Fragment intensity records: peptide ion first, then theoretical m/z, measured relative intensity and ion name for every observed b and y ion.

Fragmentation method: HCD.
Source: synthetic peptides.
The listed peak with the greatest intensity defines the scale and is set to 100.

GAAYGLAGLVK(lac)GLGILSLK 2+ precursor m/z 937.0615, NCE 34
129.0659 17 b2
147.1128 47 y1
200.1030 57 b3
260.1969 17 y2
347.2289 74 y3
420.1878 12 b5
460.3130 63 y4
533.2719 12 b6
573.3970 23 y5
630.4185 72 y6
743.5026 19 y7
800.5240 100 y8
1000.6401 75 y9
1099.7085 40 y10
1212.7926 15 y11
1269.8141 78 y12
1340.8512 61 y13
1453.9352 13 y14

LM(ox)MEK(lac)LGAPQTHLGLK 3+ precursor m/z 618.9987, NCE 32
147.1128 32 y1
159.1128 3 y3++
260.1969 9 y2
261.1267 37 b2
317.2183 17 y3
334.7081 1 y6++
361.1666 27 b5++
392.1672 3 b3
398.7374 2 y7++
417.7086 10 b6++
430.3024 3 y4
446.2194 18 b7++
447.2638 100 y8++
482.7823 14 y9++
511.2931 8 y10++
521.2098 7 b4
567.3613 10 y5
567.8351 9 y11++
594.2936 2 b10++
668.4090 25 y6
713.3469 16 b12++
721.3259 23 b5
732.4145 6 y13++
796.4676 5 y7
797.9347 4 y14++
834.4100 3 b6
871.4524 5 y15++
891.4315 14 b7
893.5203 90 y8
964.5574 4 y9
1021.5789 30 y10
1134.6630 8 y11
1187.5798 1 b10
1334.7791 3 y12
1463.8217 1 y13

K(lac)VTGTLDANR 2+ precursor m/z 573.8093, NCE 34
175.1190 4 y1
289.1619 1 y2
300.1918 10 b2
345.1825 1 y6++
360.1990 14 y3
401.2395 8 b3
424.2170 1 y8++
458.2609 1 b4
475.2259 5 y4
559.3086 1 b5
588.3100 6 y5
689.3577 5 y6
746.3792 21 y7
847.4268 100 y8
946.4952 13 y9

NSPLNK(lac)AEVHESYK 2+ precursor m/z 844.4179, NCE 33
147.1128 30 y1
202.0822 22 b2
299.1350 30 b3
310.1761 16 y2
397.2082 28 y3
412.2191 12 b4
526.2507 25 y4
581.7906 7 y9++
581.7962 7 b10++
638.8120 25 y10++
663.3097 54 y5
695.3541 11 y11++
726.3781 8 b6
743.8804 87 y12++
762.3781 29 y6
891.4207 43 y7
962.4578 100 y8
1162.5739 45 y9
1162.5851 45 b10
1276.6168 72 y10
1389.7009 15 y11
1486.7537 27 y12

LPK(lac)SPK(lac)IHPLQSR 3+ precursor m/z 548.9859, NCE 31
175.1190 52 y1
211.1441 10 b2
262.1510 16 y2
298.1761 37 b5++
300.6768 34 y5++
369.2063 22 y6++
390.2096 19 y3
398.2342 3 b6++
411.2602 34 b3
498.2922 11 b4
503.2936 8 y4
523.3057 27 b8++
525.8063 7 y8++
571.8320 4 b9++
574.3328 53 y9++
600.3464 100 y5
617.8488 33 y10++
717.9068 31 y11++
737.4053 45 y6
766.4332 13 y12++
795.4611 13 b6
850.4894 21 y7
908.5452 6 b7
1147.6582 7 y9
1234.6902 2 y10

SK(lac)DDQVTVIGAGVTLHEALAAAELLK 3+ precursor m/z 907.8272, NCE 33
147.1128 27 y1
260.1969 31 y2
288.1554 100 b2
373.2809 17 y3
403.1823 55 b3
502.3235 8 y4
518.2093 30 b4
573.3607 14 y5
583.3324 16 y11++
644.3978 14 y6
646.2679 22 b5
690.3983 16 y13++
715.4349 20 y7
739.9325 5 y14++
745.3363 18 b6
768.4432 13 y15++
803.9618 15 y16++
828.5189 16 y8
832.4725 69 y17++
846.3840 6 b7
889.0145 69 y18++
899.5560 29 y9
938.5488 22 y19++
945.4524 5 b8
989.0726 75 y20++
1028.5986 34 y10
1038.6068 23 y21++
1102.6361 5 y22++
1160.1495 6 y23++
1165.6576 71 y11
1217.6631 9 y24++
1278.7416 18 y12
1379.7893 45 y13
1478.8577 8 y14
1535.8792 26 y15
1606.9163 10 y16
1663.9377 38 y17
1777.0219 18 y18

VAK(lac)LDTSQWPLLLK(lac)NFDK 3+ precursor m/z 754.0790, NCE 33
147.1128 81 y1
171.1128 63 b2
262.1397 14 y2
371.2289 100 b3
475.2713 18 y7++
484.3130 16 b4
523.2511 17 y4
723.3672 31 y5
836.4512 46 y6
949.5353 92 y7
1062.6194 22 y8
1159.6721 95 y9

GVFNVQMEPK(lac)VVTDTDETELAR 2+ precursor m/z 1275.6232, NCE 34
157.0972 4 b2
175.1190 10 y1
246.1561 5 y2
304.1656 8 b3
359.2401 9 y3
418.2085 12 b4
488.2827 4 y4
517.2769 16 b5
589.3304 11 y5
645.3355 3 b6
718.3730 25 y6
776.3760 3 b7
823.4176 5 y14++
833.4000 5 y7
905.4186 2 b8
934.4476 37 y8
1049.4746 9 y9
1150.5222 30 y10
1202.5874 1 b10
1249.5907 36 y11
1301.6559 1 b11
1348.6591 18 y12
1548.7751 4 y13
1645.8279 100 y14
1774.8705 18 y15
1905.9110 14 y16

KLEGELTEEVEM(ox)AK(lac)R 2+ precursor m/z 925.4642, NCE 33
175.1190 64 y1
242.1863 25 b2
371.2289 45 b3
375.2350 17 y2
446.2722 16 y3
557.2930 54 b5
593.3076 16 y4
670.3770 35 b6
722.3502 26 y5
771.4247 18 b7
821.4186 30 y6
950.4612 32 y7
1079.5038 35 y8
1128.5782 22 b10
1180.5514 100 y9
1257.6208 17 b11
1293.6355 70 y10
1479.6996 47 y12
1608.7422 54 y13
1721.8262 18 y14

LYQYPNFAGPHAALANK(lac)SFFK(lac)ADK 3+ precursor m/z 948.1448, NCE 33
147.1128 19 y1
262.1397 23 y2
277.1547 64 b2
333.1768 35 y3
405.2133 86 b3
533.2930 44 y4
568.2766 13 b4
680.3614 37 y5
827.4298 21 y6
894.9676 16 y15++
914.4618 44 y7
923.4783 15 y16++
926.4407 55 b7
958.9969 13 y17++
1032.5311 10 y18++
1089.5526 7 y19++
1114.5779 11 y8
1138.0790 100 y20++
1219.6106 22 y21++
1228.6208 25 y9
1299.6580 35 y10
1412.7421 15 y11
1483.7792 23 y12
1554.8163 23 y13
1691.8751 5 y14
1788.9279 12 y15
1845.9493 10 y16

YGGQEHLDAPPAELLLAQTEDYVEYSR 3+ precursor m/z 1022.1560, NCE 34
175.1190 47 y1
262.1510 13 y2
425.2143 23 y3
534.7409 24 b10++
554.2569 23 y4
583.2673 18 b11++
618.7858 28 b12++
653.3253 12 y5
683.3071 64 b13++
739.8492 25 b14++
785.3577 12 b7
796.3912 15 b15++
816.3887 40 y6
900.3846 21 b8
931.4156 21 y7
971.4218 100 b9
1060.4581 30 y8
1068.4745 18 b10
1161.5059 50 y9
1236.5643 10 b12
1289.5645 29 y10
1360.6016 53 y11
1365.6069 31 b13
1473.6857 24 y12
1478.6910 14 b14
1996.9862 7 y17

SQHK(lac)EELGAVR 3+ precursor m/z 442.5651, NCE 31
175.1190 22 y1
216.0979 3 b2
258.1686 5 y5++
274.1874 12 y2
277.1401 3 b4++
341.6614 9 b5++
345.2245 12 y3
402.2459 100 y4
406.1827 9 b6++
462.7247 1 b7++
487.2693 1 y8++
515.3300 20 y5
553.2729 8 b4
555.7988 5 y9++
644.3726 12 y6
773.4152 5 y7
811.3581 19 b6
924.4421 1 b7
973.5313 1 y8